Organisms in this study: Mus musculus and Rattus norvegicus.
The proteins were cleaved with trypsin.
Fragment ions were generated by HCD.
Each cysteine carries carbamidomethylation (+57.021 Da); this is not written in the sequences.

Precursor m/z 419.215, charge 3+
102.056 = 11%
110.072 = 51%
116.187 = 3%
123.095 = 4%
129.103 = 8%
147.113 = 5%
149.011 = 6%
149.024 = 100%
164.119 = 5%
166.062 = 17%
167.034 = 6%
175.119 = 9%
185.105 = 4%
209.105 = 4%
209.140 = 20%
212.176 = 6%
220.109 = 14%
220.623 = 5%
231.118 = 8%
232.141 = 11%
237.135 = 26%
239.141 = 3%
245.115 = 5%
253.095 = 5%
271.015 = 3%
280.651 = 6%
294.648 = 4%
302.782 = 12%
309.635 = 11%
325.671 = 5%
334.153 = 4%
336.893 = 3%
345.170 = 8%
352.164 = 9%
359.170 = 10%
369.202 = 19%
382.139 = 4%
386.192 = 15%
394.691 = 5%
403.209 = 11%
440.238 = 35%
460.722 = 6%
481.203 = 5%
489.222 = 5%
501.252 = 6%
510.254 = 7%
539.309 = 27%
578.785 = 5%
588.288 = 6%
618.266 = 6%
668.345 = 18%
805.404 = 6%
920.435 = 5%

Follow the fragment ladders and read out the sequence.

The precursor has m/z 419.215 and charge 3+, which gives a neutral mass of 1254.623 Da.

The y series goes from the C-terminus, and its starting value is water plus a proton (19.018):
y1 175.119: +156.101 = R
y2 232.141: +57.022 = G
y3 369.202: +137.061 = H
y4 440.238: +71.036 = A
y5 539.309: +99.071 = V
y6 668.345: +129.036 = E
y7 805.404: +137.059 = H
y8 920.435: +115.031 = D
What is left from the last y ion to MH+: 335.20 = a stretch that the mass alone does not identify

Take a proton (1.007) as the start and read the b series from the N-terminus:
b2 237.135: +236.128 = a gap that fits H + V (order open)
b(n) 588.288: +351.153 = a stretch that the mass alone does not identify

Joining the ladders at b 237.135 and y 920.435: 99.07 = V

Together the steps give (236.128 Da)VDHEVAHGR, with each open stretch written as its mass.

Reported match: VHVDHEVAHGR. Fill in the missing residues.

VH accounts for the 236.128 gap (calc. 236.127).
The peptide's calculated mass is 1254.622 Da.

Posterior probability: 99%
Labelled peaks: {"110.072": "immonium H", "440.238": "y4", "539.309": "y5", "237.135": "b2", "209.140": "a2", "369.202": "y3", "668.345": "y6", "386.192": "y10(3+)", "403.209": "y7(2+)", "232.141": "y2", "102.056": "immonium E", "359.170": "b6(2+)", "352.164": "internal-HVD", "175.119": "y1", "510.254": "y9(2+)", "460.722": "y8(2+)", "588.288": "b5", "805.404": "y7", "501.252": "y9-H2O(2+)", "578.785": "y10(2+)", "220.623": "y4(2+)", "489.222": "internal-HVDH", "481.203": "internal-VDHE", "920.435": "y8", "253.095": "internal-DH", "394.691": "y7-NH3(2+)", "325.671": "y6-H2O(2+)", "185.105": "y3(2+)", "382.139": "internal-DHE", "209.105": "internal-AH", "294.648": "b5(2+)"}